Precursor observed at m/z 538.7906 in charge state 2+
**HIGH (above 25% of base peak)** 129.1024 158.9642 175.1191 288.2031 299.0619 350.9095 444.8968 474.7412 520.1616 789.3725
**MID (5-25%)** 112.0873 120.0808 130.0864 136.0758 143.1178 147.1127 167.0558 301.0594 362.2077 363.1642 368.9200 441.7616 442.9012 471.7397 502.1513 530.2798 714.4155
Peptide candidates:
1. KPDLSPELR + a sodium ion in place of a proton (+21.982 Da) (site open) [90%]
Protein match: Alpha-1-acid glycoprotein (Orm1, P02764)
Assignments: imm. R-NH3 (112.0873), y1+ (175.1191), y2+ (288.2031), b3+ (363.1642), y8++ (474.7412), precursor-NH3++ (530.2798), y6+ (714.4155), b7+ (789.3725)

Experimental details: The sample was obtained from Rattus norvegicus. Sample details: method: nanoLC-MS/MS, data-dependent acquisition, label-free. Enzymatic digestion was performed using trypsin.